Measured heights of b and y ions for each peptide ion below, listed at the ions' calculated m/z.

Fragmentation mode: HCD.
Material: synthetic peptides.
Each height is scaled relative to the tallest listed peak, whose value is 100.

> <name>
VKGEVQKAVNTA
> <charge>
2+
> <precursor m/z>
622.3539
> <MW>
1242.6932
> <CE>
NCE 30
#,MZ,Relative intensity,Annotation
1,191.103,22,y2
2,228.171,50,b2
3,305.146,18,y3
4,414.235,15,b4
5,513.303,20,b5
6,527.306,21,b10^2+
7,572.820,79,y11^2+
8,577.830,25,b11^2+
9,603.346,15,y6
10,731.405,15,y7
11,830.473,19,y8
12,840.494,13,b8
13,939.562,33,b9
14,1016.537,100,y10

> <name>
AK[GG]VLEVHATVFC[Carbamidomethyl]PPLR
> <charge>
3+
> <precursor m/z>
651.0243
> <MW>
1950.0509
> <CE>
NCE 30
#,MZ,Relative intensity,Annotation
1,175.119,9,y1
2,314.182,23,b2
3,413.251,18,b3
4,446.256,23,b7^2+
5,481.775,7,b8^2+
6,482.309,35,y4
7,526.335,5,b4
8,532.298,14,b9^2+
9,599.313,33,y10^2+
10,642.339,26,y5
11,648.848,16,y11^2+
12,655.377,10,b5
13,713.369,11,y12^2+
14,754.446,17,b6
15,769.911,48,y13^2+
16,789.408,49,y6
17,819.445,100,y14^2+
18,888.476,28,y7
19,940.514,5,y15^2+
20,989.524,53,y8
21,1060.561,52,y9
22,1197.620,11,y10

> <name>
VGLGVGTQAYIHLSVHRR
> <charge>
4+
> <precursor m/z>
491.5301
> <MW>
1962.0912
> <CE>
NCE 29
#,MZ,Relative intensity,Annotation
1,157.097,16,b2
2,175.119,11,y1
3,270.181,3,b3
4,327.203,8,b4
5,327.693,2,y5^2+
6,384.235,2,y6^2+
7,394.228,2,y9^3+
8,417.907,2,y10^3+
9,426.271,3,b5
10,452.765,11,y7^2+
11,460.593,2,y11^3+
12,494.276,7,y12^3+
13,509.307,12,y8^2+
14,513.283,16,y13^3+
15,546.306,7,y14^3+
16,565.313,12,y15^3+
17,584.340,2,b7
18,590.839,28,y9^2+
19,603.008,3,y16^3+
20,622.015,2,y17^3+
21,626.357,49,y10^2+
22,690.386,34,y11^2+
23,740.910,15,y12^2+
24,769.421,100,y13^2+
25,818.955,5,y14^2+
26,847.466,29,y15^2+

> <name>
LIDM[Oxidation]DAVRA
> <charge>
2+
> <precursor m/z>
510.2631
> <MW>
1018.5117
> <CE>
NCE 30
#,MZ,Relative intensity,Annotation
1,227.175,20,b2
2,246.156,6,y2
3,342.202,6,b3
4,345.224,4,y3
5,397.179,7,y7^2+
6,416.262,9,y4
7,453.721,8,y8^2+
8,531.289,14,y5
9,678.324,16,y6
10,793.351,100,y7
11,906.435,11,y8

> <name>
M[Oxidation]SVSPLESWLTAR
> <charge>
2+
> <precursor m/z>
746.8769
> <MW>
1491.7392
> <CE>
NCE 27
#,MZ,Relative intensity,Annotation
1,175.119,3,y1
2,235.075,45,b2
3,246.156,4,y2
4,334.143,59,b3
5,347.204,11,y3
6,421.175,29,b4
7,460.288,7,y4
8,536.793,18,y9^2+
9,580.309,11,y10^2+
10,631.312,2,b6
11,646.367,7,y5
12,733.399,17,y6
13,760.355,3,b7
14,862.442,13,y7
15,975.526,6,y8
16,1072.579,100,y9
17,1159.611,86,y10
18,1258.679,15,y11
19,1345.711,4,y12

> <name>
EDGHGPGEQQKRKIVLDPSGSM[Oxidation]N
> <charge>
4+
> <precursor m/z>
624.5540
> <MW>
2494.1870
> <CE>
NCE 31
#,MZ,Relative intensity,Annotation
1,133.061,100,y1
2,280.096,18,y2
3,367.128,4,y3
4,424.150,1,y4
5,439.157,12,b4
6,496.179,9,b5
7,553.957,5,b15^3+
8,588.800,4,y11^2+
9,591.652,8,b16^3+
10,608.234,4,y6
11,629.994,35,b17^3+
12,662.345,4,b18^3+
13,667.346,2,y18^3+
14,686.353,2,y19^3+
15,691.355,12,b19^3+
16,710.363,25,b20^3+
17,739.373,46,b21^3+
18,751.046,1,y21^3+
19,779.295,2,b8
20,780.898,2,b14^2+
21,788.385,13,b22^3+
22,789.389,4,y22^3+
23,830.432,2,b15^2+
24,886.974,4,b16^2+
25,944.487,19,b17^2+
26,1036.530,2,b19^2+
27,1065.040,2,b20^2+
28,1108.556,3,b21^2+

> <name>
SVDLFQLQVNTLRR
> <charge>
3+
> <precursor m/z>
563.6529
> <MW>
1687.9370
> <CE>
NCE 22
#,MZ,Relative intensity,Annotation
1,187.108,12,b2
2,302.135,7,b3
3,415.219,2,b4
4,500.307,2,y8^2+
5,564.336,9,y9^2+
6,637.870,21,y10^2+
7,694.412,10,y11^2+
8,751.926,100,y12^2+

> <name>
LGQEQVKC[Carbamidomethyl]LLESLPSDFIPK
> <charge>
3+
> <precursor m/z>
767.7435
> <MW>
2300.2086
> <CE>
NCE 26
#,MZ,Relative intensity,Annotation
1,147.113,1,y1
2,244.166,15,y2
3,299.171,3,b3
4,357.250,1,y3
5,402.219,21,y7^2+
6,428.214,3,b4
7,458.761,2,y8^2+
8,472.237,3,b8^2+
9,504.318,2,y4
10,528.779,7,b9^2+
11,556.273,4,b5
12,585.321,7,b10^2+
13,649.842,8,b11^2+
14,655.341,15,b6
15,693.358,19,b12^2+
16,706.377,3,y6
17,749.900,3,b13^2+
18,803.430,100,y7
19,823.945,1,y14^2+
20,873.479,2,y15^2+
21,916.514,5,y8
22,937.508,1,y16^2+
23,943.467,3,b8
24,972.990,1,b17^2+
25,1002.030,1,y17^2+
26,1003.546,13,y9
27,1056.551,7,b9
28,1094.570,1,y19^2+
29,1132.589,9,y10
30,1169.635,3,b10
31,1245.672,2,y11
32,1298.677,1,b11
33,1385.709,1,b12
34,1498.793,2,b13